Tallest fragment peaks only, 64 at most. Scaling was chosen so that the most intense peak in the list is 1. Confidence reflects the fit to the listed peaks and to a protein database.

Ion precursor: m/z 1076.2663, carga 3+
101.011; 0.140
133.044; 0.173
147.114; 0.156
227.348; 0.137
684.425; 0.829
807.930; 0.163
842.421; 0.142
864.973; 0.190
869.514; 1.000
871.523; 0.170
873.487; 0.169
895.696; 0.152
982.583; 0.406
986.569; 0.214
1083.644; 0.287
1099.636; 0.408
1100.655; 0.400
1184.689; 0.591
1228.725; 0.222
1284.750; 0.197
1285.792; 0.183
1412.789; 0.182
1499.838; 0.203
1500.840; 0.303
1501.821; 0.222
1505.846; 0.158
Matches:
1. KPVSFSNILLGAC(cam)LNLSEVTTLGQPLEVVK: 0.90
PTMs: carbamidomethylation on C13
Precursor error: +2.7 ppm
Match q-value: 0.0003
Organism: Saccharomyces cerevisiae
Measured neutral mass: 3225.777 Da
Stretches of unproven order: K1-I8, G11-L14, E18-V19, G23-Q24, P25-V29
Peak identities: 133.044 [Imm-C(cam)]; 147.114 [y(1)]; 684.425 [y(6)]; 807.930 [b(15)^2]; 869.514 [y(8)]; 873.487 [b(8)]; 982.583 [y(9)]; 986.569 [b(9)]; 1083.644 [y(10)]; 1099.636 [b(10)]; 1184.689 [y(11)]; 1412.789 [y(13)]; 1499.838 [y(14)]; 1500.840 [b(14)]

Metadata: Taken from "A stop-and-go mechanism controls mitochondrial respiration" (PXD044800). Sample: Saccharomyces cerevisiae. Mitochondria solubilised in digitonin for blue-native PAGE slices, or in Laemmli buffer for SDS-PAGE sections; in-gel tryptic digestion; nano-LC C18 reversed phase; Orbitrap Exploris 480, positive mode, data-dependent HCD MS/MS, label-free. Sample details: material: mitochondria. The proteins underwent trypsin digestion. The measurements were made on Orbitrap Exploris 480.